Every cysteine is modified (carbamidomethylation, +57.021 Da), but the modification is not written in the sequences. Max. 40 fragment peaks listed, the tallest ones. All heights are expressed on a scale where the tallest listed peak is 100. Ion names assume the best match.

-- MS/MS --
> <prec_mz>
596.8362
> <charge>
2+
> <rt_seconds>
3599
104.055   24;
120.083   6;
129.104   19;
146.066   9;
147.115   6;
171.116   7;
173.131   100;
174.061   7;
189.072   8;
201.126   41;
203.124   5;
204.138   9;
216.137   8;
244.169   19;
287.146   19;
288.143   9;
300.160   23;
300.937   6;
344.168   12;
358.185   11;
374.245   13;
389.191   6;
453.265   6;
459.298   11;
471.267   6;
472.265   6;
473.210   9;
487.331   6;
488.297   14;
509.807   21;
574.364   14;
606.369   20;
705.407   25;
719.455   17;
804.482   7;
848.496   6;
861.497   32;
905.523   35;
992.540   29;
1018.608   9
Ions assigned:
147.115 y1 +K
204.138 y2 +G
374.245 y4 +GI
487.331 y5 +L
574.364 y6 +S
705.407 y7 +M
804.482 y8 +V
861.497 y9 +G
992.540 y10 +M
201.126 b2 +SI
389.191 b4 +MG
129.104 y1-H2O
173.131 a2
171.116 internal-LG
189.072 internal-MG
288.143 internal-MGV
104.055 immonium M
Proposed peptide: SIMGVMSLGIGK (0.99)
PTMs: none
Matched intensity: 55%
Backbone bonds with an ion: 9 of 11
Precursor neutral mass: 1191.658 Da
Order not fixed by the main ion series: S1-I2, G9-I10

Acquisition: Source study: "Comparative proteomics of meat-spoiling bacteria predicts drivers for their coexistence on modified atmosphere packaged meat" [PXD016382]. Sample details: material: bacterial cells; medium: meat simulation medium; time: exponential growth phase. Enzymatic digestion was performed using trypsin. Note that the data were acquired on Q Exactive HF-X with HCD fragmentation.